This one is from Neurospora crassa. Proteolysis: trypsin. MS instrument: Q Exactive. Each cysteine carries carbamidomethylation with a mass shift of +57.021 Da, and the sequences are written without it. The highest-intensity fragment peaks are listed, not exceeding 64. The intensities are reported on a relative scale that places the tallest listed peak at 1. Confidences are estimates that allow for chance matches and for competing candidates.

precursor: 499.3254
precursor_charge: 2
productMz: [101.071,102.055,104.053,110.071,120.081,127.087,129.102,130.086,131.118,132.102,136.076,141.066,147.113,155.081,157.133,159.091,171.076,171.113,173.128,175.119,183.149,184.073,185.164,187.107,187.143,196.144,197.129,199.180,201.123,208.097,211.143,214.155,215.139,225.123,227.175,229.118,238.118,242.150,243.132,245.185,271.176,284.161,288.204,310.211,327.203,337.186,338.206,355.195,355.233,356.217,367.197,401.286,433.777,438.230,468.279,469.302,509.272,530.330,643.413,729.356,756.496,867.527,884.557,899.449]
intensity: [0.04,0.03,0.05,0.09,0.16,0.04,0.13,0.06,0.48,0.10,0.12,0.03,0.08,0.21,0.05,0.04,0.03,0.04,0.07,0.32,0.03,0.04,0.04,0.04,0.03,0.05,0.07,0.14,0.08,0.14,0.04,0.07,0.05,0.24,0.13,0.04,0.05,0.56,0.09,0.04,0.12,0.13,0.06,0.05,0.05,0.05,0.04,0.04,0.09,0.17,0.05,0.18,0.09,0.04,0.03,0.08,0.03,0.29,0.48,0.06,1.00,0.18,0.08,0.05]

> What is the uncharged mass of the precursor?
Neutral mass = 2 × (m/z − 1.00728) = 996.636 Da.

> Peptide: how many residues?
Peptide length = 8 residues.

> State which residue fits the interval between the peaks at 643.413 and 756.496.
The gap is 113.083, which matches leucine or isoleucine (L/I), residue mass 113.084.

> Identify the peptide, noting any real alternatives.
{"LQLIELIR": "99%"}

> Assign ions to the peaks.
  756.50 y6
  242.15 b2
  643.41 y5
  175.12 y1
  530.33 y4
  225.12 b2-NH3
  401.29 y3
  867.53 y7-NH3
  356.22 internal LIE
  199.18 internal LI-CO
  227.18 internal LI
  271.18 y2-NH3
  243.13 internal IE
  355.23 b3
  433.78 y7-H2O++
  884.56 y7
  469.30 internal LIEL
  214.16 a2
  288.20 y2
  215.14 internal IE-CO
  101.07 imm Q
  338.21 b3-NH3
  102.06 imm E

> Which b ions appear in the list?
b2 and b3.